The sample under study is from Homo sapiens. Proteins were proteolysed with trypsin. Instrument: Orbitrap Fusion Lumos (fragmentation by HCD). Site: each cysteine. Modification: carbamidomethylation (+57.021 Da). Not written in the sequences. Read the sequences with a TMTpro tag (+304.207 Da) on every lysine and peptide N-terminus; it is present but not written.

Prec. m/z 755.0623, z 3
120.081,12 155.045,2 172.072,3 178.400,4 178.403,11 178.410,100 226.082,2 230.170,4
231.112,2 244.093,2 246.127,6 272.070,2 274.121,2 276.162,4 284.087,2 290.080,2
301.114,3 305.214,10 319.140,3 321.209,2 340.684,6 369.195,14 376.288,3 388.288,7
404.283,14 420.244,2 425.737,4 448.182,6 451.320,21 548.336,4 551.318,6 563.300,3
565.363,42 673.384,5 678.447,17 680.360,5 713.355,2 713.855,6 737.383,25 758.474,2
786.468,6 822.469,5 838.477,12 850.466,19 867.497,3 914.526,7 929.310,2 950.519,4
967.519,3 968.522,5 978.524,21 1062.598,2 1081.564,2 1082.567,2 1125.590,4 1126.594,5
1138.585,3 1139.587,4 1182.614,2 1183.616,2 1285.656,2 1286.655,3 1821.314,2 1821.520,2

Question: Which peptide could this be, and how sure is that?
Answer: VM(+15.99)EGLQFGNECLNK (prob. 99%)

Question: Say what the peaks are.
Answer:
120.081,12 [immonium F] 155.045,2 [?] 172.072,3 [int GN] 178.400,4 [?] 178.403,11 [?] 178.410,100 [?] 226.082,2 [int NE-H2O] 230.170,4 [?]
231.112,2 [?] 244.093,2 [int NE] 246.127,6 [int CL-CO] 272.070,2 [int EC-H2O] 274.121,2 [int CL] 276.162,4 [?] 284.087,2 [?] 290.080,2 [int EC]
301.114,3 [int GNE] 305.214,10 [whole tag] 319.140,3 [int FGN] 321.209,2 [?] 340.684,6 [?] 369.195,14 [?] 376.288,3 [a1] 388.288,7 [?]
404.283,14 [b1] 420.244,2 [?] 425.737,4 [?] 448.182,6 [int FGNE] 451.320,21 [y1] 548.336,4 [y2-NH3] 551.318,6 [b2] 563.300,3 [?]
565.363,42 [y2] 673.384,5 [b4-CH4SO] 678.447,17 [y3] 680.360,5 [b3] 713.355,2 [?] 713.855,6 [?] 737.383,25 [b4] 758.474,2 [?]
786.468,6 [b5-CH4SO] 822.469,5 [a5] 838.477,12 [y4] 850.466,19 [b5] 867.497,3 [?] 914.526,7 [b6-CH4SO] 929.310,2 [?] 950.519,4 [?]
967.519,3 [y5] 968.522,5 [?] 978.524,21 [b6] 1062.598,2 [?] 1081.564,2 [y6] 1082.567,2 [y6 isotope] 1125.590,4 [b7] 1126.594,5 [b7 isotope]
1138.585,3 [y7] 1139.587,4 [y7 isotope] 1182.614,2 [b8] 1183.616,2 [b8 isotope] 1285.656,2 [y8] 1286.655,3 [y8 isotope] 1821.314,2 [?] 1821.520,2 [?]